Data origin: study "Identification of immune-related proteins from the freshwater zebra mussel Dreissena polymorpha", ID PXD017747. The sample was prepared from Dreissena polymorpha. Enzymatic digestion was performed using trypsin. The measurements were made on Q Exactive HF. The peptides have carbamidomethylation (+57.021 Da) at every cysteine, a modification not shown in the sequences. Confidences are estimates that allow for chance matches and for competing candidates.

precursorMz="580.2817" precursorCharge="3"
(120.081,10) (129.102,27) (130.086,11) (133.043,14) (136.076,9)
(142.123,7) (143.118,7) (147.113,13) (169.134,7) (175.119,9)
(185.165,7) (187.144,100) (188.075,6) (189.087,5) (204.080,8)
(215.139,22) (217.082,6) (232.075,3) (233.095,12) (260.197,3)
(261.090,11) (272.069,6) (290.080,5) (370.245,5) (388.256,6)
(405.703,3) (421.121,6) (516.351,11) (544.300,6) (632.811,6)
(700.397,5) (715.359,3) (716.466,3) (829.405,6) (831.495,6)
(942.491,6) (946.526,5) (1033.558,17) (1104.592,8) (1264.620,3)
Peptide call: TIMECASDDSIKQIK
Probability correct: 99%
Other candidates: none
Modifications: only the fixed ones; Matched intensity: 75%; Bond coverage: 11 of 14; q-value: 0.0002; Residues the ladder does not order: T1-I2, M3-E4, S10-I11
Ion assignments:
129.102,y_1-H2O
130.086,y_1-NH3
133.043,immonium C(cam)
147.113,y_1
187.144,a_2
204.080,CA-CO internal
215.139,b_2
232.075,CA internal
233.095,ME-CO internal
260.197,y_2
261.090,ME internal
272.069,EC-H2O internal
290.080,EC internal
370.245,y_3-H2O
388.256,y_3
421.121,MEC internal
516.351,y_4
632.811,y_11^2+
716.466,y_6
831.495,y_7
946.526,y_8
1033.558,y_9
1104.592,y_10
1264.620,y_11